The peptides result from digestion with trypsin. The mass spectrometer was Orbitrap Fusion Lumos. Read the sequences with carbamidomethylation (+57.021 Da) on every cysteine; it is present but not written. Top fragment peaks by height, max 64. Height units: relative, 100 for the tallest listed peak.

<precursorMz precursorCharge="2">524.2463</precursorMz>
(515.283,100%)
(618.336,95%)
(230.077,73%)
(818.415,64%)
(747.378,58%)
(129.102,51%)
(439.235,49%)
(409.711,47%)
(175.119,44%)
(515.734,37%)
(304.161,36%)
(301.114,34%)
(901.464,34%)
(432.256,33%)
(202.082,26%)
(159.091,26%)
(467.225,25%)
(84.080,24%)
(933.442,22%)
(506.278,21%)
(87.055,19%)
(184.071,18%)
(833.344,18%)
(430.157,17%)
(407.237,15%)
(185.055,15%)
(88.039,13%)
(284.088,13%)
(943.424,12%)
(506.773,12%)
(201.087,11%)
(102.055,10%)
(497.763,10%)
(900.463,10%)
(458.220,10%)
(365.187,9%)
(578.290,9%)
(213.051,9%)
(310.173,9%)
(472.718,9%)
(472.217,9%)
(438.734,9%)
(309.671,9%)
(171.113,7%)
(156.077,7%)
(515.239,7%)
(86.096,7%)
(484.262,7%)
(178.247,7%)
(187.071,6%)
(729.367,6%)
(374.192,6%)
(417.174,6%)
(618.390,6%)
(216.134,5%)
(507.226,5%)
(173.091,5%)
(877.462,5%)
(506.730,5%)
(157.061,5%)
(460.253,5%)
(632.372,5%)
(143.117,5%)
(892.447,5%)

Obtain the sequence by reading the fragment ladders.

The precursor ion at m/z 524.2463 carries charge 2+, so its neutral mass is 1046.478 Da.

y series, C-terminal end first, starting from the mass of water plus a proton (19.018):
y1 175.119: +156.101 = R
y2 304.161: +129.042 = E
y3 432.256: +128.095 = K
y4 618.336: +186.080 = W
y5 747.378: +129.042 = E
y6 818.415: +71.037 = A
y7 933.442: +115.027 = D
Step from the last y ion to MH+: 114.04 = N

Reading the b ions from the N-terminus, with a proton (1.007) as the start:
b2 230.077: +229.070 = tentatively D + N, order unknown
b3 301.114: +71.037 = A
b4 430.157: +129.043 = E

The matching sequence is NDAEWKER, which has a calculated mass of 1046.478 Da.

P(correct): 99%
Identified fragments: 84.080 [immonium K-NH3], 87.055 [a1], 88.039 [immonium D], 102.055 [immonium E], 159.091 [immonium W], 173.091 [int(AE-CO)], 175.119 [y1], 187.071 [int(DA)], 201.087 [int(AE)], 202.082 [a2], 213.051 [b2-NH3], 230.077 [b2], 284.088 [b3-NH3], 301.114 [b3], 304.161 [y2], 309.671 [y4 2+], 365.187 [y5-H2O 2+], 374.192 [y5 2+], 409.711 [y6 2+], 430.157 [b4], 432.256 [y3], 458.220 [y7-H2O 2+], 467.225 [y7 2+], 515.239 [p-H2O 2+], 515.734 [p-NH3 2+], 618.336 [y4], 729.367 [y5-H2O], 747.378 [y5], 818.415 [y6], 933.442 [y7]